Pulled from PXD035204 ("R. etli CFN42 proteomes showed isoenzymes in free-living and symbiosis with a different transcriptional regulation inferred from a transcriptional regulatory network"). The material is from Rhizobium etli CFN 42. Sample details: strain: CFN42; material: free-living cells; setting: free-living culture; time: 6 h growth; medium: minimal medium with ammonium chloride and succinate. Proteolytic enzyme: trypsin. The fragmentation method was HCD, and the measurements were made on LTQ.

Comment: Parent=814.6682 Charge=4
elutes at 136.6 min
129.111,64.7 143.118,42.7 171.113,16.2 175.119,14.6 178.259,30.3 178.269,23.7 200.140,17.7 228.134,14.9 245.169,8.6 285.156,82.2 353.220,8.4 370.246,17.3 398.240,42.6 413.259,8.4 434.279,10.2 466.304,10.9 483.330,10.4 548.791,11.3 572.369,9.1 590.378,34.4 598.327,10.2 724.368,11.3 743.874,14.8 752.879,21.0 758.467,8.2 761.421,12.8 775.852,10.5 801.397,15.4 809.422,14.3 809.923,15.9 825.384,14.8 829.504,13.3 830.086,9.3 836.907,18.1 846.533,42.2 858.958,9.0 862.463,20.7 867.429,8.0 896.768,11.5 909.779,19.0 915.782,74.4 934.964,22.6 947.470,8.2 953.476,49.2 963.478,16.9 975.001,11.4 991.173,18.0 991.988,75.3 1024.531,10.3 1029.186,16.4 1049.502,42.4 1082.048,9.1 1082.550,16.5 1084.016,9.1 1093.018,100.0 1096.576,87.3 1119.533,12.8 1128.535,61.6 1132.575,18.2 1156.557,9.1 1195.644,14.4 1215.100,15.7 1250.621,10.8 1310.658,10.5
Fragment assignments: 175.119 (y1 +R), 761.421 (y7), 862.463 (y8 +T), 1096.576 (y10 +PH), 548.791 (y10(2+)), 1195.644 (y11 +V), 598.327 (y11(2+)), 724.368 (y13(2+) +HD), 752.879 (y14(2+) +G), 809.422 (y15(2+) +L), 858.958 (y16(2+) +V), 975.001 (y18(2+) +TM), 1024.531 (y19(2+) +V), 1082.048 (y20(2+) +D), 1132.575 (y21(2+) +T), 830.086 (y23(3+) +SH), 896.768 (y25(3+) +AE), 915.782 (y26(3+) +G), 953.476 (y27(3+) +L), 991.173 (y28(3+) +L), 1029.186 (y29(3+) +N), 171.113 (b2 +GI), 285.156 (b3 +N), 398.240 (b4 +L), 370.246 (y3-NH3), 743.874 (y14-H2O(2+)), 143.118 (a2), 200.140 (internal-IN-CO), 228.134 (internal-IN), 809.923 (y15(2+) iso1), 1082.550 (y20(2+) iso1)
Proposed peptide: GINLLGAESHTDVTMVLGHDVPHTGSTEVIR
Chance of being right: 99%
Mods: none; Formula: C139H227N41O47S; Mass error: +2.6 ppm; Share of listed intensity explained: 49%; Bond coverage: 19 of 30; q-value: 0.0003; Taxon: Rhizobium etli; Measured neutral mass: 3254.644 Da